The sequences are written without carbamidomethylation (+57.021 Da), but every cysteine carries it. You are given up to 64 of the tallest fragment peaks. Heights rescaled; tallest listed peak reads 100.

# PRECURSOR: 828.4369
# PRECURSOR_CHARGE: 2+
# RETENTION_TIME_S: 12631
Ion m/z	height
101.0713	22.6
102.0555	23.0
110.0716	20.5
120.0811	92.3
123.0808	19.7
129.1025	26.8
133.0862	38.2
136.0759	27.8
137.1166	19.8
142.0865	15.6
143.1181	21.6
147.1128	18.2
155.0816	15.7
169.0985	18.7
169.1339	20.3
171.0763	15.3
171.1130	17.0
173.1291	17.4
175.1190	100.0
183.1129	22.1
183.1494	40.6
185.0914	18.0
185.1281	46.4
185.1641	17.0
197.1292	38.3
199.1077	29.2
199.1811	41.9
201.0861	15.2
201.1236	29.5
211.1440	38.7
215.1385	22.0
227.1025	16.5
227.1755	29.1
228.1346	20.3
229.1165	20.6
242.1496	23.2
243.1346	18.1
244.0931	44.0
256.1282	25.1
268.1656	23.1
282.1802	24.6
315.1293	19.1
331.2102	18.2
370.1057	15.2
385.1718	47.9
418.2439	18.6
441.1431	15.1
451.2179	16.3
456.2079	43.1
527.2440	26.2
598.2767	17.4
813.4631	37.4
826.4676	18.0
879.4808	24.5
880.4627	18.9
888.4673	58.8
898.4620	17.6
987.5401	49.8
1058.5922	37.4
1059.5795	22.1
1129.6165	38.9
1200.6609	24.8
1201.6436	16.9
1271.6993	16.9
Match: [Acetyl]-VGGEAAAAVEELVSGVR
Match confidence: 99%
Could also be: none
Cleavages seen: 12 of 16; Taxon: Homo sapiens; Measured neutral mass: 1654.859 Da; Residues the ladder does not order: E10-V13, G15-V16
Fragment annotation:
mz,ion
102.06,immonium E
142.09,b1
171.11,a2
175.12,y1
199.11,b2
228.13,a3
242.15,AAV internal
244.09,GGE internal
256.13,b3
315.13,GGEA internal
331.21,y3
385.17,b4
418.24,y4
456.21,b5
527.24,b6
598.28,b7
888.47,y8
987.54,y9
1058.59,y10
1129.62,y11
1200.66,y12
1271.70,y13

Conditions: Species: Homo sapiens. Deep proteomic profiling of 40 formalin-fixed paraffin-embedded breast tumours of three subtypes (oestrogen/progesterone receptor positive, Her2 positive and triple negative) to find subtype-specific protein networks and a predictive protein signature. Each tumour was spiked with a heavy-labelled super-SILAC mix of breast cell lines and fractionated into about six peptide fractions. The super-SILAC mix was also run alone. The sample: material: breast tumour tissue (FFPE) spiked with super-SILAC mix. Protein digestion was performed with trypsin. Note that fragmentation was by HCD.